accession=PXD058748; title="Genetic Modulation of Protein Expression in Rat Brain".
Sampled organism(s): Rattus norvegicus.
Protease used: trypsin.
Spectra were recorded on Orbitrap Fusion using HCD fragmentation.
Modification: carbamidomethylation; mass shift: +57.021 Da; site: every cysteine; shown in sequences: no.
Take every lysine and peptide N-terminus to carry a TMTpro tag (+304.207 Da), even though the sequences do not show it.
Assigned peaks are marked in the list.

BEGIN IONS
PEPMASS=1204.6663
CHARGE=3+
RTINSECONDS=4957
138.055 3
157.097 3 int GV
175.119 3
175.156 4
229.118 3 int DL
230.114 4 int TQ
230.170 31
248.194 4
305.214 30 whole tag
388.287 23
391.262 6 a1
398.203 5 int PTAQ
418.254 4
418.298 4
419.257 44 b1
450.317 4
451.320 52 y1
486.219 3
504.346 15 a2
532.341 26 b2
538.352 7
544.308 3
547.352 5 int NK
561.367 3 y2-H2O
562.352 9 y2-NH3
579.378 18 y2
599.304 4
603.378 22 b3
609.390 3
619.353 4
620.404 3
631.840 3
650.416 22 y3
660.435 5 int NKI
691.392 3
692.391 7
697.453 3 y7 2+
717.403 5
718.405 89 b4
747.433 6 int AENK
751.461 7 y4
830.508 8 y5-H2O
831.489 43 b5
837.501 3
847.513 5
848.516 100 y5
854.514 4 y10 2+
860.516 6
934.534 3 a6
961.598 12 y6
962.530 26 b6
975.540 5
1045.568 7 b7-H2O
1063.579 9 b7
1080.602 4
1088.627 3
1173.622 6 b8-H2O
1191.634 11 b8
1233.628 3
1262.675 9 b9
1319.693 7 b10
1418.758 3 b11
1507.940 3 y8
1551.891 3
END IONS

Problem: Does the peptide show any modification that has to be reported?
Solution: None to report.

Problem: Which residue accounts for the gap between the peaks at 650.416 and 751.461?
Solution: The two peaks differ by 101.045; this matches threonine (T), residue mass 101.048.

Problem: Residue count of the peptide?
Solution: Length: 25 residues.

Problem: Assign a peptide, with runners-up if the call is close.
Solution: NIADLMTQAGVEELDAENKIPTAQK
P(correct): 0.99

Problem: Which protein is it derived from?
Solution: Heat shock factor-binding protein 1 (Hsbp1, Q8K3X8), residues 51 to 75.